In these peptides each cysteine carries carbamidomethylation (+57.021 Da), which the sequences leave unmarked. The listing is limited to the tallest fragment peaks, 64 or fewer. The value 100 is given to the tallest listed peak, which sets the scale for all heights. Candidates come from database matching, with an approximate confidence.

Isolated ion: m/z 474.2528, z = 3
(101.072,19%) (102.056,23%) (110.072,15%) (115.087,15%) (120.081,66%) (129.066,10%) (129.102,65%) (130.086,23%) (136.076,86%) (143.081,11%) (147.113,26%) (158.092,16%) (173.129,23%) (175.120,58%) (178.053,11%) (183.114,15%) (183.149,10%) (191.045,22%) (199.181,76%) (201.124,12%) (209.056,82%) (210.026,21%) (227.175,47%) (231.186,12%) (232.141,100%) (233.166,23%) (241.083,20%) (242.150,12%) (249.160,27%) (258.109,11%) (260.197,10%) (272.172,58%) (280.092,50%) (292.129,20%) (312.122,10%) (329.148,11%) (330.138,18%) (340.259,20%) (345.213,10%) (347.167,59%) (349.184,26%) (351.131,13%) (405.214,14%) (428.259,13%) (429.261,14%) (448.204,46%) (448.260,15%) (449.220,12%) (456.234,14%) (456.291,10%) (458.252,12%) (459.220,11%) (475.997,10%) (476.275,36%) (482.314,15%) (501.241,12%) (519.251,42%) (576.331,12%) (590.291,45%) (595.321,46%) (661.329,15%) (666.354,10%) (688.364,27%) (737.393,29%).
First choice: LILYQEAAATN(+0.98)GR 99%
Formula: C62H101N17O21; Calculated monoisotopic mass: 1419.7358 Da; Precursor mass error: +0.5 ppm; Share of listed intensity explained: 38%; Bond coverage: 8 of 12; Protein: Nucleoporin NDC1 (NDC1, Q9BTX1); Position in protein: 380-392; Organism: Homo sapiens; Stretches of unproven order: Y4-E6, A9-T10
Assigned peaks:
(101.072,19%)[Q immonium] (102.056,23%)[E immonium] (110.072,15%)[n/a] (115.087,15%)[n/a] (120.081,66%)[n/a] (129.066,10%)[n/a] (129.102,65%)[n/a] (130.086,23%)[n/a] (136.076,86%)[Y immonium] (143.081,11%)[n/a] (147.113,26%)[n/a] (158.092,16%)[y(1)-NH3] (173.129,23%)[n/a] (175.120,58%)[y(1)] (178.053,11%)[n/a] (183.114,15%)[n/a] (183.149,10%)[n/a] (191.045,22%)[n/a] (199.181,76%)[a(2)] (201.124,12%)[n/a] (209.056,82%)[n/a] (210.026,21%)[n/a] (227.175,47%)[b(2)] (231.186,12%)[n/a] (232.141,100%)[y(2)] (233.166,23%)[n/a] (241.083,20%)[n/a] (242.150,12%)[n/a] (249.160,27%)[n/a] (258.109,11%)[n/a] (260.197,10%)[n/a] (272.172,58%)[n/a] (280.092,50%)[n/a] (292.129,20%)[n/a] (312.122,10%)[n/a] (329.148,11%)[internal QEA] (330.138,18%)[y(3)-NH3] (340.259,20%)[b(3)] (345.213,10%)[n/a] (347.167,59%)[y(3)] (349.184,26%)[n/a] (351.131,13%)[n/a] (405.214,14%)[internal LYQ] (428.259,13%)[n/a] (429.261,14%)[n/a] (448.204,46%)[n/a] (448.260,15%)[n/a] (449.220,12%)[n/a] (456.234,14%)[n/a] (456.291,10%)[n/a] (458.252,12%)[n/a] (459.220,11%)[n/a] (475.997,10%)[n/a] (476.275,36%)[n/a] (482.314,15%)[n/a] (501.241,12%)[y(5)-H2O] (519.251,42%)[y(5)] (576.331,12%)[n/a] (590.291,45%)[y(6)] (595.321,46%)[n/a] (661.329,15%)[y(7)] (666.354,10%)[n/a] (688.364,27%)[n/a] (737.393,29%)[n/a].

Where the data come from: Source organism: Homo sapiens. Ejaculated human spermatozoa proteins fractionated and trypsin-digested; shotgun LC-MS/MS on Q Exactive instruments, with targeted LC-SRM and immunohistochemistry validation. Experimental condition: material: ejaculated spermatozoa. The peptides result from digestion with trypsin. Ion dissociation was performed by HCD.